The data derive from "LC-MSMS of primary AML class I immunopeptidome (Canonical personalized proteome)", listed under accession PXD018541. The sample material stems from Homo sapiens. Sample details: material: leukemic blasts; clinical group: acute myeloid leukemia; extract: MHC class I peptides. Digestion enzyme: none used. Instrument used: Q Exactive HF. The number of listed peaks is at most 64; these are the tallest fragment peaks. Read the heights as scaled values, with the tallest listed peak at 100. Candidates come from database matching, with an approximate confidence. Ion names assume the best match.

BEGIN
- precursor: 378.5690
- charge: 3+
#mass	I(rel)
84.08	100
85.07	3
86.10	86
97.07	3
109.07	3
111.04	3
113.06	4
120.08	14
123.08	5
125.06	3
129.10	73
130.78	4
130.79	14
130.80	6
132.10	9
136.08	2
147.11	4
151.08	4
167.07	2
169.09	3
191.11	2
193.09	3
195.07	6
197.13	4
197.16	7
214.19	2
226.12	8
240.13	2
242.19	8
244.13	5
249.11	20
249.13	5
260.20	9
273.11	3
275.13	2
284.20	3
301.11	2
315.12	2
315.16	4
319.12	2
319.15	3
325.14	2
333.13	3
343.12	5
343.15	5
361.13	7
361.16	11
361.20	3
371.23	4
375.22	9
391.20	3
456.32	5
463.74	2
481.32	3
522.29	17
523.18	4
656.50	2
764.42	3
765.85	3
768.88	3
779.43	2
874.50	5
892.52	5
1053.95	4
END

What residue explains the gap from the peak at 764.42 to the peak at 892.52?
The difference is 128.10, which corresponds to lysine (K), residue mass 128.09.

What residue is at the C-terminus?
Leucine or isoleucine, i.e. L/I.

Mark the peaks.
84.08  imm(K-NH3)
86.10  imm(L/I)
120.08  imm(F)
132.10  y1
214.19  a2
242.19  b2
260.20  y2
371.23  int LKE
375.22  y3
391.20  int FDK
481.32  b4-H2O
522.29  y4
764.42  y6
874.50  b7
892.52  y7

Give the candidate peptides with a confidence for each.
1. KLKEIFDKI (99%)

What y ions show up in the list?
y1, y2, y3, y4, y6 and y7.

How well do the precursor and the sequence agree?
The m/z should be 378.5691 in theory, so the error is -0.4 ppm.

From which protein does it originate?
mRNA export factor GLE1 (GLE1, Q53GS7), residues 440 to 448.

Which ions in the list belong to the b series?
b2 and b7.